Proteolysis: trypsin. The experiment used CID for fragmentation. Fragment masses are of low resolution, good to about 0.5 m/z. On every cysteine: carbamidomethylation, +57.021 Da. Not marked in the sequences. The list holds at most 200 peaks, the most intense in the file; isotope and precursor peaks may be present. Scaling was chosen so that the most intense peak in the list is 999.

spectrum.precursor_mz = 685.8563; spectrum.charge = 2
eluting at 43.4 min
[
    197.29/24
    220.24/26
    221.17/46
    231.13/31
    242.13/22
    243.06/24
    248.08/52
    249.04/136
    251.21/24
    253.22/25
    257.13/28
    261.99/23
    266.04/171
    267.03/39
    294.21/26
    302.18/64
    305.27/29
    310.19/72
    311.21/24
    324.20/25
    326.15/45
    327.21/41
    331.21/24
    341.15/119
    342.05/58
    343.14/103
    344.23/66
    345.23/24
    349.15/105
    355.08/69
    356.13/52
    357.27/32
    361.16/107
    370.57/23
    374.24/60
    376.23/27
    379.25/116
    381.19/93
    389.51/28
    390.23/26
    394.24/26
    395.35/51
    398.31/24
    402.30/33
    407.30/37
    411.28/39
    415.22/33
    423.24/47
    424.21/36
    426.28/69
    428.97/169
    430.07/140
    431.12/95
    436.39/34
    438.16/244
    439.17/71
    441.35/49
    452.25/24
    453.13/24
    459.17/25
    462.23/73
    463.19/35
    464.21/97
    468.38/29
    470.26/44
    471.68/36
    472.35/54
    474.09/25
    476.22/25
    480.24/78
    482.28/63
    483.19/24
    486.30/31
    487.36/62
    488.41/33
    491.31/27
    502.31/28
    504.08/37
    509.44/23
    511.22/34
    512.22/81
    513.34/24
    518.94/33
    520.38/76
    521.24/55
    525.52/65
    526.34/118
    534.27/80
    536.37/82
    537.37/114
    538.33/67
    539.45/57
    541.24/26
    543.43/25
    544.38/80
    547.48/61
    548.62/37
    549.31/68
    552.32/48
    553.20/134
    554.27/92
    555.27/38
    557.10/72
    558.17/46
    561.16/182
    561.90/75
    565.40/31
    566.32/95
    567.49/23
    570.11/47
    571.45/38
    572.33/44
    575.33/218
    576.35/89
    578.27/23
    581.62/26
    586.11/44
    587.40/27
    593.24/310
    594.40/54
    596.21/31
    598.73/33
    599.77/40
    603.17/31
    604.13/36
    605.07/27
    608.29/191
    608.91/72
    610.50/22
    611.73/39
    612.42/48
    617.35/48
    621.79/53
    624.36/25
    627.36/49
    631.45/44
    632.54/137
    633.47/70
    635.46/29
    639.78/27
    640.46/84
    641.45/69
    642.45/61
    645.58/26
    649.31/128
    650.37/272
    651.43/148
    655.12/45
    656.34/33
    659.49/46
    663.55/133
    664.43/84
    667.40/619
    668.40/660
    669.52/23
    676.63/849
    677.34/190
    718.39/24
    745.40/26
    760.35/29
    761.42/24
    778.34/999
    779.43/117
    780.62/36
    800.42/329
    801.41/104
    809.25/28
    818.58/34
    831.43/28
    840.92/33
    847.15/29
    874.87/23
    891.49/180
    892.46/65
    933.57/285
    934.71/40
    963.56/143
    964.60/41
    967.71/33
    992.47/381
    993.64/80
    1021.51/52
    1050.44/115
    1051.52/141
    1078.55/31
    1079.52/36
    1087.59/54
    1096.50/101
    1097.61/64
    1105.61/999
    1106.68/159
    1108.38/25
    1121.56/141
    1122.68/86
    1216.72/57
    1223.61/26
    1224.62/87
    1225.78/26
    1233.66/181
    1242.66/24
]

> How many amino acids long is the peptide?
Peptide length = 11 residues.

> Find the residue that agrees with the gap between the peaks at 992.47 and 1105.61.
Here the gap is 113.14, a match for leucine or isoleucine (L/I) with its residue mass of 113.08.

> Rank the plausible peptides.
HQLTLPQDYQK [very strong]

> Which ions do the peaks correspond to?
248.08 b2-H2O
249.04 b2-NH3
266.04 b2
341.15 y5(2+)
361.16 b3-H2O
379.25 b3
438.16 y3
439.17 y3+i
462.23 b4-H2O
480.24 b4
553.20 y4
575.33 b5-H2O
576.35 b5-H2O+i
593.24 b5
594.40 b5+i
676.63 prec-H2O(2+)
778.34 y6
779.43 y6+i
800.42 b7-H2O
891.49 y7
892.46 y7+i
933.57 b8
934.71 b8+i
992.47 y8
993.64 y8+i
1078.55 b9-H2O
1096.50 b9
1097.61 b9+i
1105.61 y9
1106.68 y9+i
1224.62 b10
1225.78 b10+i
1233.66 y10